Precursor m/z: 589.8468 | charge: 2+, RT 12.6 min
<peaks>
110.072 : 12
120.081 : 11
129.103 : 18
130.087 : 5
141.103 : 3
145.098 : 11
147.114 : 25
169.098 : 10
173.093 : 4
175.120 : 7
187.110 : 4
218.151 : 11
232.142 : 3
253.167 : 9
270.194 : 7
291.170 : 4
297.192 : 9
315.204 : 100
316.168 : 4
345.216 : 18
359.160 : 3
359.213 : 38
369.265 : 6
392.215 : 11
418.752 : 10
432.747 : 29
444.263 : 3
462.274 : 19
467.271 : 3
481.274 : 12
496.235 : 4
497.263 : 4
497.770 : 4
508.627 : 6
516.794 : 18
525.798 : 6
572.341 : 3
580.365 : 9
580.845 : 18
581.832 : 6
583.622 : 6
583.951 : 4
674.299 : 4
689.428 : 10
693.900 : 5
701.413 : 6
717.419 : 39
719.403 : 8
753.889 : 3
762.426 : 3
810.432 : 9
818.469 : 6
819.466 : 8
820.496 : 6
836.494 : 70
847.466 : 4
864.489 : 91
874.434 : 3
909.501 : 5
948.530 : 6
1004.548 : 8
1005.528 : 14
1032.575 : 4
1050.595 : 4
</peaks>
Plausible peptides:
- IRVPGGHFPAK | 99%
Mods: none
Calculated monoisotopic mass: 1177.6720 Da
Error: +6.0 ppm
Share of listed intensity explained: 75%
Cleavages seen: 7 of 10
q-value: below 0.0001
Protein match: Sulfite reductase (NADPH) (DEACI_4027, A0A8S0WRB9)
Location: 26-36
Protein's organism: Acididesulfobacillus acetoxydans
Measured neutral mass: 1177.679 Da
Residues whose order the peaks leave open: I1-R2, P4-G6
Peak annotations: 315.204 (y3+), 864.489 (b8+), 836.494 (a8+), 717.419 (b7+), 359.213 (b7++), 432.747 (b8++), 147.114 (y1+), 462.274 (y4+), 129.103 (y1-H2O+), 516.794 (b10++), 580.845 (parent-H2O++), 481.274 (b9++), 110.072 (imm H), 120.081 (imm F), 218.151 (y2+), 169.098 (int. PA), 689.428 (a7+), 810.432 (y8+), 253.167 (b2-NH3+), 580.365 (b6+), 297.192 (y3-H2O+), 270.194 (b2+), 369.265 (b3+), 130.087 (y1-NH3+), 909.501 (y9+), 1032.575 (b10+), 496.235 (int. PGGHF), 847.466 (b8-NH3+), 316.168 (int. FPA), 141.103 (int. PA-CO), 444.263 (y4-H2O+)

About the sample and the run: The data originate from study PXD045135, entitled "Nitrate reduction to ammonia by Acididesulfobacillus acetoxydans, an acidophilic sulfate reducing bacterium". Taxonomy: Acididesulfobacillus acetoxydans. The digest was prepared with trypsin. Acquired on Orbitrap Exploris 480 with HCD.